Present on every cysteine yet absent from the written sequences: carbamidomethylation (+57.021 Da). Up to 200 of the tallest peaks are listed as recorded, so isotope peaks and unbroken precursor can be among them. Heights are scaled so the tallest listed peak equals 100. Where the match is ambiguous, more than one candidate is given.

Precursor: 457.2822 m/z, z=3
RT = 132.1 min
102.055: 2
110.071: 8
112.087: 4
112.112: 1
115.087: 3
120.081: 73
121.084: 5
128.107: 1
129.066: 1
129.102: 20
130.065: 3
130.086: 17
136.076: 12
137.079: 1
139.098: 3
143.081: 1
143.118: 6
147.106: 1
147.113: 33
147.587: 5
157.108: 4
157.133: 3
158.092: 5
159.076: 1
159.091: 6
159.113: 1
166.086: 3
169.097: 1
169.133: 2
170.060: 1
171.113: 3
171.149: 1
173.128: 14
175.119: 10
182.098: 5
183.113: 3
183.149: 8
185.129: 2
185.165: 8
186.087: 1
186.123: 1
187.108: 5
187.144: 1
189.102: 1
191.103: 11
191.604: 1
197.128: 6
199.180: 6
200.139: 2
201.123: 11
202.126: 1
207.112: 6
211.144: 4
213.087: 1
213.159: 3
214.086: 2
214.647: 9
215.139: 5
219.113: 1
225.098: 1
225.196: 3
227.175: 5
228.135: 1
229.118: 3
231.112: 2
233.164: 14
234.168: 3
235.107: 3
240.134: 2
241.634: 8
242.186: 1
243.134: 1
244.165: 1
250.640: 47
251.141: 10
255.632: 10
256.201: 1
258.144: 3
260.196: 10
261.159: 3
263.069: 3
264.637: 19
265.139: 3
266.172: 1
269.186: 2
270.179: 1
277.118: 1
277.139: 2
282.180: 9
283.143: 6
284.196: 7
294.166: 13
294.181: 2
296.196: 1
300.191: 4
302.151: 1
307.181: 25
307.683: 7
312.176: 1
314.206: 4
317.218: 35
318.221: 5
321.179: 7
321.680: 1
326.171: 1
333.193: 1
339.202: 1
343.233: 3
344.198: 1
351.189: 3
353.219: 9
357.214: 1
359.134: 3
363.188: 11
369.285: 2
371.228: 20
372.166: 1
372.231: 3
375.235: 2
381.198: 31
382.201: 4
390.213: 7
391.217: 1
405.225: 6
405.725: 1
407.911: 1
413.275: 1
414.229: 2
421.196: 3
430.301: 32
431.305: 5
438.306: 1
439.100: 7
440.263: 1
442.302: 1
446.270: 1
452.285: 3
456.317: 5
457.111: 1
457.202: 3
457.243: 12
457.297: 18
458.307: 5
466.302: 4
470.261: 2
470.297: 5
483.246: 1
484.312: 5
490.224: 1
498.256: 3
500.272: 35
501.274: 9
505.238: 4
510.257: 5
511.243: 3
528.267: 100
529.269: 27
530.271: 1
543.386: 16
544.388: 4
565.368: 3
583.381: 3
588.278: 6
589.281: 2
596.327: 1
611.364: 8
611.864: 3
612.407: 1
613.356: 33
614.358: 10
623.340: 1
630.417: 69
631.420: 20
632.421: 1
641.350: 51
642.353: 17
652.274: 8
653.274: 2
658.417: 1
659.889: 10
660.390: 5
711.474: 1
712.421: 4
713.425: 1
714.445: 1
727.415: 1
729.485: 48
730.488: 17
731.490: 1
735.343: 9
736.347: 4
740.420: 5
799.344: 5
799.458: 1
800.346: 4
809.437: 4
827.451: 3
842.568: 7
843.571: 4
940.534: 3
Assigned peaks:
  147.11 y1 +K
  260.20 y2 +I
  317.22 y3 +G
  159.11 y3^2
  430.30 y4 +L
  543.39 y5 +L
  630.42 y6 +S
  729.49 y7 +V
  842.57 y8 +I
  294.17 b2 +RH
  147.59 b2^2
  381.20 b3 +S
  191.10 b3^2
  528.27 b4 +F
  264.64 b4^2
  641.35 b5 +I
  321.18 b5^2
  740.42 b6 +V
  827.45 b7 +S
  414.23 b7^2
  940.53 b8 +L
  129.10 y1-18
  130.09 y1-17
  242.19 y2-18
  300.19 y3-17
  413.28 y4-17
  612.41 y6-18
  711.47 y7-18
  277.14 b2-17
  363.19 b3-18
  182.10 b3-18^2
  510.26 b4-18
  511.24 b4-17
  255.63 b4-18^2
  623.34 b5-18
  312.18 b5-18^2
  809.44 b7-18
  405.23 b7-18^2
  266.17 a2
  500.27 a4
  613.36 a5
  712.42 a6
  799.46 a7
  143.12 internal LG-28
  169.10 internal VS-18
  171.11 internal LG
  173.13 internal SL-28
  183.11 internal SL-18
  185.17 internal IV-28
  187.11 internal VS
  199.18 internal LL-28
  201.12 internal SL
  207.11 internal SF-28
  213.16 internal IV
  225.10 internal HS
  227.18 internal LL
  233.16 internal FI-28
  235.11 internal SF
  261.16 internal FI
  284.20 internal LLG
  296.20 internal SLL-18
  314.21 internal SLL
  371.23 internal SLLG
  372.17 internal HSF
  110.07 imm. H
  112.09 imm. R-17
  120.08 imm. F
  121.08 imm. F iso1
  191.60 b3^2 iso1
  202.13 internal SL iso1
  234.17 internal FI-28 iso1
  265.14 b4^2 iso1
  318.22 y3 iso1
  321.68 b5^2 iso1
  372.23 internal SLLG iso1
  382.20 b3 iso1
  405.73 b7-18^2 iso1
  431.31 y4 iso1
  501.27 a4 iso1
  529.27 b4 iso1
  530.27 b4 iso2
  544.39 y5 iso1
  614.36 a5 iso1
  631.42 y6 iso1
  632.42 y6 iso2
  642.35 b5 iso1
  713.43 a6 iso1
  730.49 y7 iso1
  731.49 y7 iso2
  843.57 y8 iso1
Ranked matches:
- RHSFIVSLLGIK | confident
Modifications: none | Monoisotopic mass: 1368.8242 Da | Precursor mass error: +0.4 ppm | Explained intensity: 69% | Backbone bonds with an ion: 10 of 11 | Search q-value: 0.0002 | Measured neutral mass: 1368.825 Da | Order taken from the database: R1-H2

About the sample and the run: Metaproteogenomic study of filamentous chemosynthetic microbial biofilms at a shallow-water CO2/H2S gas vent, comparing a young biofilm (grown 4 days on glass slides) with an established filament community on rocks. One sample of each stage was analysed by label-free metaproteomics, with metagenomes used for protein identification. Digested with trypsin.